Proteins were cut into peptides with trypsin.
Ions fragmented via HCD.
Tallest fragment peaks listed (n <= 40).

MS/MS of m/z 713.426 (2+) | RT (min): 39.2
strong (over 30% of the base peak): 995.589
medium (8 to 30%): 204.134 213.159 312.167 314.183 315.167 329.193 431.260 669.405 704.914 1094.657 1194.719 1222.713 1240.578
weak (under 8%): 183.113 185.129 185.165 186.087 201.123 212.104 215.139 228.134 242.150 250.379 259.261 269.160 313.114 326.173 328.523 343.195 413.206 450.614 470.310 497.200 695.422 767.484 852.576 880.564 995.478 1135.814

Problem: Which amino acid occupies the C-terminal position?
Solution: Lysine (K).

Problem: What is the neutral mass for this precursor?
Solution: 1424.837 Da, calculated as (m/z − 1.00728) × 2.

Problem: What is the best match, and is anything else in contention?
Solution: VTLRPSILDVQGK
Probability correct: 99%

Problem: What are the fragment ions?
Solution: 204.134 [y2]; 431.260 [y4]; 201.123 [b2]; 470.310 [b4]; 767.484 [b7]; 880.564 [b8]; 995.589 [b9]; 1094.657 [b10]; 1222.713 [b11]; 314.183 [y3-H2O]; 315.167 [y3-NH3]; 183.113 [b2-H2O]; 1194.719 [a11]; 704.914 [p-NH3^2]; 186.087 [internal-QG]; 215.139 [internal-TL]; 228.134 [internal-VQ]

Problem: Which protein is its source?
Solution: Phosphoribosylformylglycinamidine synthase subunit PurS (purS, Q8KCS4), residues 9 to 21.

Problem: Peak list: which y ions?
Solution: y2 and y4.

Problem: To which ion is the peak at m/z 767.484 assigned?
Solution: That's b7 at m/z 767.484, in other words the first 7 residues (VTLRPSI), charge 1+.

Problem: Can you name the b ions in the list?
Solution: b2, b4, b7, b8, b9, b10 and b11.